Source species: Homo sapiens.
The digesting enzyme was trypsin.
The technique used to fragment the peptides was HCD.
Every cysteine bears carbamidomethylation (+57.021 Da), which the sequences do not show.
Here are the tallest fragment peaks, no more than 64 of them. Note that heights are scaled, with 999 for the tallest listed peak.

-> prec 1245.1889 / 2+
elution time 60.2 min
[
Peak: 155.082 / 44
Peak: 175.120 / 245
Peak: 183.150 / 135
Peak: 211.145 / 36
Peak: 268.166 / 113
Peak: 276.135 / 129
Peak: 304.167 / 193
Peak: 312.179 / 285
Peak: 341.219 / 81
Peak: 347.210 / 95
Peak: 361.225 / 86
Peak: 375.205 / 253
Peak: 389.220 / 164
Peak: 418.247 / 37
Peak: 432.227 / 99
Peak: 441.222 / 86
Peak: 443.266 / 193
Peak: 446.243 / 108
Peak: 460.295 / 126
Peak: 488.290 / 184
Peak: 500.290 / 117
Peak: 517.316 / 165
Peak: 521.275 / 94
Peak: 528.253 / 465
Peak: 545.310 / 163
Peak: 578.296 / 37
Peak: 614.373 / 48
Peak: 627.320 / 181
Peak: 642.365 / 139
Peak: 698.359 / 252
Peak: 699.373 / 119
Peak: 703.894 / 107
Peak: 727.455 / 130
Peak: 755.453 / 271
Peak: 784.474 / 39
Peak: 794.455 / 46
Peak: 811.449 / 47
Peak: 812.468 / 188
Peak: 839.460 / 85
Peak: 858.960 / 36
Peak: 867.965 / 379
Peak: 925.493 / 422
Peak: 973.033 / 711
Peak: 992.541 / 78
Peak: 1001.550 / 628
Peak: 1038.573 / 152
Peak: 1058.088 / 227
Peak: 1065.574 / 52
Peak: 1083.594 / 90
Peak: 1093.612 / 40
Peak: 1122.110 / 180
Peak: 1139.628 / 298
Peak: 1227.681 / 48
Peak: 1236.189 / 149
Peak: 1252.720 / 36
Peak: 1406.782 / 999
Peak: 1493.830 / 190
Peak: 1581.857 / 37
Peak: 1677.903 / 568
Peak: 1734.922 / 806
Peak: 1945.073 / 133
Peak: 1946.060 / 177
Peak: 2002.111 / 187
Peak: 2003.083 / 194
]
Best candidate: VFGALGPIGPSSPGLTLGGLAVSEHR
Estimated probability: 99%
Mods: none | Molecular formula: C112H181N31O33 | Calculated mass: 2488.3438 Da | Explained intensity: 90% | Bond coverage: 21 of 25 | Protein match: Prostate tumor-overexpressed gene 1 protein (PTOV1, Q86YD1) | Location: 62-87 | Organism: Homo sapiens | Observed mass: 2488.363 Da | Order not shown by the fragments: V1-F2, P10-S11, P13-G14
Fragment matches:
[
Peak: 155.082 / 44 GP internal
Peak: 175.120 / 245 y1
Peak: 183.150 / 135 PI-CO internal
Peak: 211.145 / 36 PI internal
Peak: 268.166 / 113 LGP internal
Peak: 276.135 / 129 FGA internal
Peak: 304.167 / 193 b3
Peak: 312.179 / 285 y2
Peak: 341.219 / 81 LGGL internal
Peak: 347.210 / 95 a4
Peak: 361.225 / 86 ?
Peak: 375.205 / 253 b4
Peak: 389.220 / 164 FGAL internal
Peak: 418.247 / 37 ?
Peak: 432.227 / 99 ?
Peak: 441.222 / 86 y3
Peak: 443.266 / 193 ?
Peak: 446.243 / 108 ?
Peak: 460.295 / 126 a5
Peak: 488.290 / 184 b5
Peak: 500.290 / 117 ?
Peak: 517.316 / 165 a6
Peak: 521.275 / 94 ?
Peak: 528.253 / 465 y4
Peak: 545.310 / 163 b6
Peak: 578.296 / 37 ?
Peak: 614.373 / 48 a7
Peak: 627.320 / 181 y5
Peak: 642.365 / 139 b7
Peak: 698.359 / 252 y6
Peak: 699.373 / 119 ?
Peak: 703.894 / 107 y14++
Peak: 727.455 / 130 a8
Peak: 755.453 / 271 b8
Peak: 784.474 / 39 a9
Peak: 794.455 / 46 b9-H2O
Peak: 811.449 / 47 y7
Peak: 812.468 / 188 b9
Peak: 839.460 / 85 y17++
Peak: 858.960 / 36 y18-H2O++
Peak: 867.965 / 379 y18++
Peak: 925.493 / 422 y9
Peak: 973.033 / 711 y20++
Peak: 992.541 / 78 y21-H2O++
Peak: 1001.550 / 628 y21++
Peak: 1038.573 / 152 y10
Peak: 1058.088 / 227 y22++
Peak: 1065.574 / 52 b12-H2O
Peak: 1083.594 / 90 b12
Peak: 1093.612 / 40 y23++
Peak: 1122.110 / 180 y24++
Peak: 1139.628 / 298 y11
Peak: 1227.681 / 48 ?
Peak: 1236.189 / 149 precursor-H2O++
Peak: 1252.720 / 36 y12
Peak: 1406.782 / 999 y14
Peak: 1493.830 / 190 y15
Peak: 1581.857 / 37 ?
Peak: 1677.903 / 568 y17
Peak: 1734.922 / 806 y18
Peak: 1945.073 / 133 y20
Peak: 1946.060 / 177 y20 13C
Peak: 2002.111 / 187 y21
Peak: 2003.083 / 194 ?
]